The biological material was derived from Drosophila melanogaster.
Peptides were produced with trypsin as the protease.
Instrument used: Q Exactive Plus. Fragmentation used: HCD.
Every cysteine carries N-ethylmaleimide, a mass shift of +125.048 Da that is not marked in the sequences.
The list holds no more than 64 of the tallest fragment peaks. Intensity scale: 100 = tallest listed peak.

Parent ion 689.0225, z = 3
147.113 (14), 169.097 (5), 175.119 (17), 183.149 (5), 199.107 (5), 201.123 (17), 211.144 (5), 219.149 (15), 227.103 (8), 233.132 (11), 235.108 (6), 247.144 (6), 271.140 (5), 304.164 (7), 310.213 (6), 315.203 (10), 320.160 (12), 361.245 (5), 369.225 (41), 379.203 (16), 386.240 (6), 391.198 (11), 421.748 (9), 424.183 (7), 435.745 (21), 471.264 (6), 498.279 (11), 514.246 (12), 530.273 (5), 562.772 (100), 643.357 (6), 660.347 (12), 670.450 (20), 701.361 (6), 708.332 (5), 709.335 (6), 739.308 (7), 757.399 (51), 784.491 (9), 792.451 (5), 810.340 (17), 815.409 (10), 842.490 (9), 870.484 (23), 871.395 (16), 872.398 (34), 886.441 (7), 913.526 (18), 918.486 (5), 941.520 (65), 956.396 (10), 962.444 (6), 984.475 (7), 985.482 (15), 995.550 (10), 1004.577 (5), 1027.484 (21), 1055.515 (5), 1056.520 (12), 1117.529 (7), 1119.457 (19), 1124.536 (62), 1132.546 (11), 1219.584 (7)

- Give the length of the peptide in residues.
  The peptide has 18 residues.

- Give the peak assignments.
  y1 147.113, y3 315.203, y4 386.240, y6 701.361, y9 1027.484, y9^2 514.246, y10 1124.536, y10^2 562.772, b4 530.273, b5 643.357, b6 757.399, b6^2 379.203, b7 870.484, b7^2 435.745, b8 941.520, b8^2 471.264, y2-NH3 201.123, a7 842.490, a8 913.526, internal AP 169.097, internal PE-CO 199.107, internal PE 227.103, internal PPND 424.183, internal PPNDWE 739.308

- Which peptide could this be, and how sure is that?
  FRPELNLAPPNDWEAPAK
Probability: 0.99
Likely also present: FVGLM[Oxidation]SMIDPPR, charge 2, m/z 689.85; its peaks: y1 175.119, b2 247.144, b3 304.164, y3 369.225, y7 815.409, y8 962.444, y10 1132.546